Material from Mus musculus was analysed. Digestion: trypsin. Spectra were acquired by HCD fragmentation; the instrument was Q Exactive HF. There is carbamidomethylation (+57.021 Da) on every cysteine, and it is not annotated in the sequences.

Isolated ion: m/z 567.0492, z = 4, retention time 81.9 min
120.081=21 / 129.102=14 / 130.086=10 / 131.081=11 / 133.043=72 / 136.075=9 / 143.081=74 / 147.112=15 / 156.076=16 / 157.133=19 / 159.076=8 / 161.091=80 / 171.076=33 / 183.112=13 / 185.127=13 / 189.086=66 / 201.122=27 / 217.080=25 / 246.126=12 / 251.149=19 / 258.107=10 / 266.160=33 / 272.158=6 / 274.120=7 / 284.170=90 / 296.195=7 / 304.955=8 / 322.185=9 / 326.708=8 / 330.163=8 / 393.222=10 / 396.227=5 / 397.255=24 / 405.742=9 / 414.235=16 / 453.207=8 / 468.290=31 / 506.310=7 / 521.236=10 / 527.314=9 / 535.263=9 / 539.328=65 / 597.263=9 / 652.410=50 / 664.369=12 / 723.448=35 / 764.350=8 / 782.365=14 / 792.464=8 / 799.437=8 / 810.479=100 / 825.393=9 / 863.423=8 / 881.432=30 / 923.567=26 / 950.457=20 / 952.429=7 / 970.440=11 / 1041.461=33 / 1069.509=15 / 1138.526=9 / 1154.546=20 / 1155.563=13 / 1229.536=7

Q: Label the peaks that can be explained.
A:
147.112: y1+
284.170: y2+
397.255: y3+
468.290: y4+
539.328: y5+
652.410: y6+
326.708: y6++
723.448: y7+
810.479: y8+
405.742: y8++
923.567: y9+
189.086: b2+
970.440: b9+
1069.509: b10+
535.263: b10++
1229.536: b11+
129.102: y1-H2O+
130.086: y1-NH3+
266.160: y2-H2O+
792.464: y8-H2O+
171.076: b2-H2O+
258.107: b3-H2O+
952.429: b9-H2O+
161.091: a2+
131.081: internal-SA-CO
143.081: internal-AA
157.133: internal-AL-CO
159.076: internal-SA
183.112: internal-LS-H2O
185.127: internal-AL
201.122: internal-LS
217.080: internal-SE
246.126: internal-CL-CO
251.149: internal-LH
272.158: internal-LSA
274.120: internal-CL
322.185: internal-ALH
330.163: internal-SEL
393.222: internal-AALH
453.207: internal-VHSE
133.043: immonium C(cam)

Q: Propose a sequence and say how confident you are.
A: STSELVHSEVCLLSALAALHK
ID confidence: 99%
Lower-ranked matches: n/a

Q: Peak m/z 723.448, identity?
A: Ion: y7+. m/z: 723.448. Corresponds to the last 7 residues (ALAALHK), charge 1+.

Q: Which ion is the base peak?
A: Assignment for m/z 810.479: y8+, i.e. the last 8 residues (SALAALHK), charge 1+.

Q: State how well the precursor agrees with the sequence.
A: The m/z should be 567.0531 in theory, so the error is -7.0 ppm.